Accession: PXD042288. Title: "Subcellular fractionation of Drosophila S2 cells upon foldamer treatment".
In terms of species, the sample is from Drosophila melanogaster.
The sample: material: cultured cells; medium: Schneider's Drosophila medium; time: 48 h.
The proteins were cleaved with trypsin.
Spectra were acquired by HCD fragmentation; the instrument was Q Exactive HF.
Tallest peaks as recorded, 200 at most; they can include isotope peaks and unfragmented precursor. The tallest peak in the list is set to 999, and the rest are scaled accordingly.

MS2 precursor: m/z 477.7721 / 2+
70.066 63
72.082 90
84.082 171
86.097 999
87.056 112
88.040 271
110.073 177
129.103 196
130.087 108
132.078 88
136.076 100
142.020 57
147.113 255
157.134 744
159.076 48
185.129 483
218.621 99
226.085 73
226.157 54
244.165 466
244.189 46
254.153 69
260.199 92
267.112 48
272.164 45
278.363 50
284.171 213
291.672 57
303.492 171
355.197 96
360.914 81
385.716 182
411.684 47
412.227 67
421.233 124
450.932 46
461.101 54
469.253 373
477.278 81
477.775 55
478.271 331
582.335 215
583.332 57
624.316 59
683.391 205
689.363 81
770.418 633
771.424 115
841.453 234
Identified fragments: imm. K-NH3 = 84.082; imm. L/I = 86.097; imm. H = 110.073; y(1)-H2O = 129.103; y(1)-NH3 = 130.087; y(1) = 147.113; a(2) = 157.134; int AS = 159.076; b(2) = 185.129; a(3) = 244.165; b(3)-H2O = 254.153; b(3) = 272.164; y(2) = 284.171; y(5)^2+ = 291.672; b(4)-H2O = 355.197; y(7)^2+ = 385.716; y(3) = 412.227; y(8)^2+ = 421.233; y(4) = 469.253; precursor^2+ = 477.775; y(5) = 582.335; y(5) 13C = 583.332; y(6) = 683.391; y(7) = 770.418; y(7) 13C = 771.424; y(8) = 841.453
Proposed sequence: LASTLGQHK
Match probability: 99%
Molecular formula: C41H71N13O13 | Calculated mass: 953.5294 Da | Mass error: +0.2 ppm | Protein: F-box-like/WD repeat-containing protein ebi (ebi, Q95RJ9) | Protein's organism: Drosophila melanogaster | Precursor neutral mass: 953.530 Da